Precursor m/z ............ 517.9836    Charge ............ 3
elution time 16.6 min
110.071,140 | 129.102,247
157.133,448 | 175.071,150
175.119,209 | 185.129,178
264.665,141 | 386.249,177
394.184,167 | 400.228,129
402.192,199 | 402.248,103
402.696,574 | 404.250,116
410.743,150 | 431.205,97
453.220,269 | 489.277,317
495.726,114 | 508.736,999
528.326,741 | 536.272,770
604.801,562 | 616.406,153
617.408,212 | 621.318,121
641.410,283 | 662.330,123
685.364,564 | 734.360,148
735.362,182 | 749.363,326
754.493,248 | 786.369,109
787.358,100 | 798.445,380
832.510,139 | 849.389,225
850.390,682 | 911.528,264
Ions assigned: 528.326 [y4]; 264.665 [y4++]; 641.410 [y5]; 754.493 [y6]; 685.364 [b6]; 798.445 [b7]; 911.528 [b8]; 129.102 [y1-H2O]
Candidate: LRTGQEIILPQRK
Assignment confidence: 90%
Modified residues: none; Precursor error: +2.1 ppm; Share of listed intensity explained: 25%; Bonds covered: 4 of 12; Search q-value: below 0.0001; Protein: Vitamin B12-dependent ribonucleotide reductase (Amuc_1970, B2UNR7); Location: 12-24; Neutral mass: 1550.929 Da; Order taken from the database: L1-E6, P10-K13
Looks chimeric with: ALDNMSGVAR [z=2] - 175.119 [y1]; 185.129 [b2]; 402.248 [y4]; 489.277 [y5]; 734.360 [y7]; 849.389 [y8]

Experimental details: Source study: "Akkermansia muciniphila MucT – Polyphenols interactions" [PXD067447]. The sample is from Akkermansia muciniphila ATCC BAA-835. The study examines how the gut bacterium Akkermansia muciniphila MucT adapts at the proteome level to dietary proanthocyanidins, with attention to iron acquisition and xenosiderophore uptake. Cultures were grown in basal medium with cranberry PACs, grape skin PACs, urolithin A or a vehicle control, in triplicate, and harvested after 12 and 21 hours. Experimental condition: strain: MucT (ATCC BAA-835); material: cells; medium: basal medium; treatment: vehicle control; time: 12 h. Enzyme used for proteolysis: trypsin. Mass spectrometer: Orbitrap Exploris 480. Fragmentation method: HCD.